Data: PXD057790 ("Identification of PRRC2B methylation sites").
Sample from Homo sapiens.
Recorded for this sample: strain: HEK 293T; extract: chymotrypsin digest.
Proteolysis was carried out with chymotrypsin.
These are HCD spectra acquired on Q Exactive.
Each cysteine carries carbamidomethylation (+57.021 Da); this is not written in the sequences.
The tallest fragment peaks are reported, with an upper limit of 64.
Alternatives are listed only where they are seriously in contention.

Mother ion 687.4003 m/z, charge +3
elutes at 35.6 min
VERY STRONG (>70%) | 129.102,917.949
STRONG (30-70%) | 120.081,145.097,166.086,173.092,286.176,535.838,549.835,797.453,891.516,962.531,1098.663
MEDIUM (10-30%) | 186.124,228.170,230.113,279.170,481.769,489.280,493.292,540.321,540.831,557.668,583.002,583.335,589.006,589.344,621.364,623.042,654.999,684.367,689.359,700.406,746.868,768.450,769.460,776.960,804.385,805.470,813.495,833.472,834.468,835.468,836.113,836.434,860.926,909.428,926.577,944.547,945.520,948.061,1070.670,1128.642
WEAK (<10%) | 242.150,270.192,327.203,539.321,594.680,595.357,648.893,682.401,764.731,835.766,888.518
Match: TALIKRNSTIPTKQTQIF
Est. probability: 0.99
Could also be: none close
Modifications: none
Chemical formula: C92H158N26O27
Precursor error: +0.0 ppm
Intensity explained: 38%
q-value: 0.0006
Measured neutral mass: 2059.179 Da
Peptide ends: one end was not made by the enzyme
Residues whose order the peaks leave open: T1-A2, I4-T9, P11-Q14, T15-Q16
Fragment assignments: Imm-F at 120.081 | a2 at 145.097 | y1 at 166.086 | b2 at 173.092 | y2 at 279.170 | b3 at 286.176 | int PTK at 327.203 | y8(2+) at 481.769 | b9(2+) at 493.292 | b10-H2O(2+) at 540.831 | b10(2+) at 549.835 | int PTKQTQ at 684.367 | b14-NH3(2+) at 768.450 | b14(2+) at 776.960 | b16(2+) at 891.516 | y16(2+) at 944.547 | b17(2+) at 948.061 | y8 at 962.531 | a10 at 1070.670 | b10 at 1098.663